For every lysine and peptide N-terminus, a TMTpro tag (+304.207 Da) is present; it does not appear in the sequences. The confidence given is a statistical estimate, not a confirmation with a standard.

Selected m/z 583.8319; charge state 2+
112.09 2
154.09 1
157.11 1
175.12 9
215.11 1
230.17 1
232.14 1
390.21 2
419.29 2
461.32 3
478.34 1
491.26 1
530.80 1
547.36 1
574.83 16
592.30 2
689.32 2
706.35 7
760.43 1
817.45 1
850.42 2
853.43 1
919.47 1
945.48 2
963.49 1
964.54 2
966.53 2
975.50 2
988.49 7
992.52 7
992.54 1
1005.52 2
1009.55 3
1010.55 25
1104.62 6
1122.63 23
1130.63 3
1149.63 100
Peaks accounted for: 574.83 = precursor-H2O^2, 175.12 = y1, 706.35 = y7, 461.32 = b1, 592.30 = y6, 112.09 = immonium R-NH3, 689.32 = y7-NH3, 390.21 = y4, 760.43 = b4-NH3, 491.26 = y5, 232.14 = y2, 157.11 = y1-H2O, 817.45 = b5-NH3, 992.54 = b7, 215.11 = y2-NH3, 547.36 = a2
First choice: RNTTGTGR
Probability: 99%
PTMs: only the fixed ones
Molecular formula: C40[13C]7H84N16[15N]2O16
Calculated mass: 1165.6488 Da
Precursor mass error: +0.4 ppm
Bond coverage: 6 of 7
Source protein: Large ribosomal subunit protein eL37 (Rpl37, Q9D823)
Protein's organism: Mus musculus
Residues whose order the peaks leave open: G5-T6

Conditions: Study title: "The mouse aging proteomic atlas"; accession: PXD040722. This sample is of Mus musculus origin. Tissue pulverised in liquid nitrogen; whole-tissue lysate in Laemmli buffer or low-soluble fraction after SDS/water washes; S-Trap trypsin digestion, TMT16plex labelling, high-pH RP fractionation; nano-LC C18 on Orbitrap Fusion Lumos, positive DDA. The sample: strain: C57BL/6J; genotype: wild type; mixed in run: ages 6, 15, 24 and 30 months. The digesting enzyme was trypsin. The peptides were measured on Orbitrap Fusion Lumos.